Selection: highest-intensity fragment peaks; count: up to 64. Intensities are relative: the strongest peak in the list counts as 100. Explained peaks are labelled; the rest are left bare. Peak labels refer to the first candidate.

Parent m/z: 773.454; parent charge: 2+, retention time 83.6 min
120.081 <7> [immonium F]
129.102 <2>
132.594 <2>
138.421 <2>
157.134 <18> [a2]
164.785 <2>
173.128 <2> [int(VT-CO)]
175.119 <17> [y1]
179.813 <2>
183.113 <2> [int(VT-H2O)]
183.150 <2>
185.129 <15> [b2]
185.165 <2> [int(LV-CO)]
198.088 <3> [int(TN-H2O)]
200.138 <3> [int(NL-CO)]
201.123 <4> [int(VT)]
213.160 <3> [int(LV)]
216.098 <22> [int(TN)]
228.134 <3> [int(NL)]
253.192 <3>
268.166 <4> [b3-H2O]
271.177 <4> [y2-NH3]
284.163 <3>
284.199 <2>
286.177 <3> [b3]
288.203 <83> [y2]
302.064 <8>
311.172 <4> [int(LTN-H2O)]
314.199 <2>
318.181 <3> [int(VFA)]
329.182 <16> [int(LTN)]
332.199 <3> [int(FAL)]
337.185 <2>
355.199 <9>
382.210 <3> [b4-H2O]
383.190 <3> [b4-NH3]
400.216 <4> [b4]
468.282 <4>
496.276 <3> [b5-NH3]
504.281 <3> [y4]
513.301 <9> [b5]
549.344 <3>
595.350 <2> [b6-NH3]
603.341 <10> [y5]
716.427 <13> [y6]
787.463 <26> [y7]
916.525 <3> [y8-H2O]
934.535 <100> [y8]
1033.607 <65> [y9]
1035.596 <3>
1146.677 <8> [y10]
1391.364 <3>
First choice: ALTNLVFALVTDLR (prob. 0.99)
Molecular formula: C71H120N18O20 | Intensity explained: 90% | Bond coverage: 11 of 13 | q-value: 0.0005 | Protein: Phosphoribosylformylglycinamidine synthase (Pfas, Q5SUR0) | Protein's organism: Mus musculus | Measured neutral mass: 1544.893 Da | Peptide ends: one end was not made by the enzyme | Stretches of unproven order: A1-L2, T11-D12

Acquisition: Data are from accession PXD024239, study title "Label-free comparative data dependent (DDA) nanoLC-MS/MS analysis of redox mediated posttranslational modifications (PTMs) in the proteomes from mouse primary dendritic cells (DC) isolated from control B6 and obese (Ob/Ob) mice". The origin of the sample is Mus musculus. The protease used was trypsin. Source instrument: Q Exactive HF.